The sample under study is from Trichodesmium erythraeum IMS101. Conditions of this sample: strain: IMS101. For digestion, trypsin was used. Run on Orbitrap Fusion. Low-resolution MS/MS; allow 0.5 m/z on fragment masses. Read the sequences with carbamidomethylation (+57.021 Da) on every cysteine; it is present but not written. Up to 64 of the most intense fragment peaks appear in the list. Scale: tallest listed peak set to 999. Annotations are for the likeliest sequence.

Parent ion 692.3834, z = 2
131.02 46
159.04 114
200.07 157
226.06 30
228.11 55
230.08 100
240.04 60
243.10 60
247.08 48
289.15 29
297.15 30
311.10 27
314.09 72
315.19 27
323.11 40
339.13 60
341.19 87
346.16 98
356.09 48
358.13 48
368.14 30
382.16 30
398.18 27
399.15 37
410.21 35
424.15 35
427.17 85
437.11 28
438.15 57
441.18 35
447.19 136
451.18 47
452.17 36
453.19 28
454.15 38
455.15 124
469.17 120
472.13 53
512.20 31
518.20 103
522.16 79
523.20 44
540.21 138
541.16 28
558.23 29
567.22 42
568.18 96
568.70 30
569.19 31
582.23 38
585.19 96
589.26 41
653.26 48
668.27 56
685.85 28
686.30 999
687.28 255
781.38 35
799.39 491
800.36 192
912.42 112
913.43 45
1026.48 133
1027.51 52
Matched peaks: 289.15 = y3+ +AAK, 346.16 = y4+ +G, 447.19 = y5+ +T, 518.20 = y6+ +A, 589.26 = y7+ +A, 686.30 = y8+ +P, 799.39 = y9+ +I, 912.42 = y10+ +I, 1026.48 = y11+ +N, 159.04 = b2+ +SA, 230.08 = b3+ +A, 358.13 = b4+ +Q, 472.13 = b5+ +N, 585.19 = b6+ +I, 200.07 = y2-H2O+, 668.27 = y8-H2O+, 781.38 = y9-H2O+, 341.19 = b4-NH3+, 454.15 = b5-H2O+, 455.15 = b5-NH3+, 567.22 = b6-H2O+, 568.18 = b6-NH3+, 131.02 = a2+, 687.28 = y8+ 13C, 800.36 = y9+ 13C, 913.43 = y10+ 13C, 1027.51 = y11+ 13C
Leading candidate: SAAQNIIPAATGAAK (99%)
Mods: none; Formula: C59H102N18O20; Calculated mass: 1382.7518 Da; Backbone bonds with an ion: 11 of 14; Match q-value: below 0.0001; Protein: Glyceraldehyde-3-phosphate dehydrogenase (Tery_2881, Q110M1); Protein positions: 204-218; Organism: Trichodesmium erythraeum; Stretches of unproven order: S1-A2, A13-K15